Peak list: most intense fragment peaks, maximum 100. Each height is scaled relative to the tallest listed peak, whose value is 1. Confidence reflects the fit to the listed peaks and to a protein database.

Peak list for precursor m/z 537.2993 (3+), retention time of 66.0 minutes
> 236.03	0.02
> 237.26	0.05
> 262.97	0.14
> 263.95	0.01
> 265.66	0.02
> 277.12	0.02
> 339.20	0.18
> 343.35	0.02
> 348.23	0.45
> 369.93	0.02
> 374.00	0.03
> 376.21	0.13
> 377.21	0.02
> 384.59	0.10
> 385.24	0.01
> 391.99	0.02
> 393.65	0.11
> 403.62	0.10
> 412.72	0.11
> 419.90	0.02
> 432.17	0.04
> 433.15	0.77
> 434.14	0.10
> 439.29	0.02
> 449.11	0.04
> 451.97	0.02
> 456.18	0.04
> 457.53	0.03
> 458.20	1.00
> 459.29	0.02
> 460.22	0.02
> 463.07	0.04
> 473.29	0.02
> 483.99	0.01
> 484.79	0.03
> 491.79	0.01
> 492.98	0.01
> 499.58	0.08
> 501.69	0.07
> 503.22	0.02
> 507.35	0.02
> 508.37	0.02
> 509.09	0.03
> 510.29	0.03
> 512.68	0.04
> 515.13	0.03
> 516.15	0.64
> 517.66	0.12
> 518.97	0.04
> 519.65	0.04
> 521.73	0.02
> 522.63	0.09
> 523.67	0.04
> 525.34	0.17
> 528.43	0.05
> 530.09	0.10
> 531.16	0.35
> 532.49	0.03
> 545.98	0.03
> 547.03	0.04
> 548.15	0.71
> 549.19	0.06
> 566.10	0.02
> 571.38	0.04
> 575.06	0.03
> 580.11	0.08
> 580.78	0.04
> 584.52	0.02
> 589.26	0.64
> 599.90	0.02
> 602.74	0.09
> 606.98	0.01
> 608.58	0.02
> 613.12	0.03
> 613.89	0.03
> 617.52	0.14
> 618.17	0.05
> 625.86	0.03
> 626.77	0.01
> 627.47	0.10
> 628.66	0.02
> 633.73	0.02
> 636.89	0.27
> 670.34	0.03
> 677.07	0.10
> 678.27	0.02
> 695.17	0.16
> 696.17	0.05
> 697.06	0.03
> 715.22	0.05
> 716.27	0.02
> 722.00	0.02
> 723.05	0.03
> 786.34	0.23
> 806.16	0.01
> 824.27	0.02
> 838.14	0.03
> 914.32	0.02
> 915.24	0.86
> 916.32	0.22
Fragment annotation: 458.20 [b7(2+)], 915.24 [b7], 433.15 [y2], 548.15 [y3], 589.26 [b9(2+)], 348.23 [y4(2+)], 786.34 [b6], 916.32 [b7 13C], 695.17 [y4], 617.52 [b10(2+)], 376.21 [y1], 393.65 [b6(2+)], 412.72 [y5(2+)], 403.62 [y5-H2O(2+)], 434.14 [y2 13C], 530.09 [y3-H2O], 384.59 [b6-H2O(2+)], 522.63 [b8-H2O(2+)], 580.11 [b9-H2O(2+)], 549.19 [y3 13C], 696.17 [y4 13C], 715.22 [b5], 456.18 [b2], 824.27 [y5], 716.27 [b5 13C], 377.21 [y1 13C]
ID: (+229.16)-LLDGSAEFDGK(+229.16) (0.99)
PTMs: a TMT 6/10/11-plex tag on the N-terminus and a TMT 6/10/11-plex tag on K11; Molecular formula: C66[13C]8H118N14[15N]2O23; Monoisotopic mass: 1608.8765 Da; Precursor error: -0.3 ppm; Matched intensity: 62%; Bonds covered: 7 of 10; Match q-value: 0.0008; From protein: Immunoglobulin superfamily member 21 (Igsf21, Q7TNR6); Protein positions: 385-395; Protein's organism: Mus musculus; Stretches of unproven order: L1-L2, D3-S5

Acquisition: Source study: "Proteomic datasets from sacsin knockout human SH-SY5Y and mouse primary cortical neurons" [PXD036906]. The sample was sourced from Mus musculus. Digestion of the proteins employed trypsin. Fragmentation technique: CID. Fragment m/z values are accurate only to about 0.5.